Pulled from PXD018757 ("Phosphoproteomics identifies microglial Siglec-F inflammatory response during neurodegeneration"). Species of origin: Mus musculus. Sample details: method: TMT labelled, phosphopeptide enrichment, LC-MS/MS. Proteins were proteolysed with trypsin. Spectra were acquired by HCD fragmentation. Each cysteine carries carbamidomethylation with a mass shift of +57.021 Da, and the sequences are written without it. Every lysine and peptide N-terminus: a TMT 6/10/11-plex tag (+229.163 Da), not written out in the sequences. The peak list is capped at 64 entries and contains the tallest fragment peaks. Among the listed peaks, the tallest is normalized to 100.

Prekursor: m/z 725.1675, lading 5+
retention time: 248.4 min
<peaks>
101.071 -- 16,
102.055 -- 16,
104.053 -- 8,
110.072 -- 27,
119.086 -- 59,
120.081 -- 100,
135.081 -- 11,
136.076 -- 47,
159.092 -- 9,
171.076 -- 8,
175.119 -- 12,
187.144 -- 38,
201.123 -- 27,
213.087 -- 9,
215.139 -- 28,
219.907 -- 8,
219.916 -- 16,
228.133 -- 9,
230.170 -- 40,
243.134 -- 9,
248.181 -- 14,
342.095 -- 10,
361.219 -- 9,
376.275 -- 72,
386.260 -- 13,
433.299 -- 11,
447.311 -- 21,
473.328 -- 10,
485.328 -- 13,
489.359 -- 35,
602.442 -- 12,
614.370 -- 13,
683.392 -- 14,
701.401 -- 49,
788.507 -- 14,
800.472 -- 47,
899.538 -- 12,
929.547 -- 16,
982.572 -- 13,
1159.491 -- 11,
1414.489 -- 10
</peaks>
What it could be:
1. GVVESVVTIEDDFITVVQTTTDEGESGSHSVR | 90%
Molecular formula: C151[13C]4H250N39[15N]O59 | Calculated mass: 3620.7896 Da | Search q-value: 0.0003 | Protein match: Microtubule-associated protein 2 (Map2, P20357) | Measured neutral mass: 3620.801 Da | Order not shown by the fragments: G1-V2, T8-T21, D22-H29, S30-V31
Matched peaks:
| m/z | ion |
|---|---|
| 101.071 | imm. Q |
| 102.055 | imm. E |
| 110.072 | imm. H |
| 120.081 | imm. F |
| 175.119 | y1 |
| 230.170 | intact tag |
| 361.219 | y3 |
| 386.260 | b2 |
| 485.328 | b3 |
| 614.370 | b4 |
| 683.392 | b5-H2O |
| 701.401 | b5 |
| 800.472 | b6 |
| 899.538 | b7 |
| 982.572 | b8-H2O |
| 1159.491 | y11 |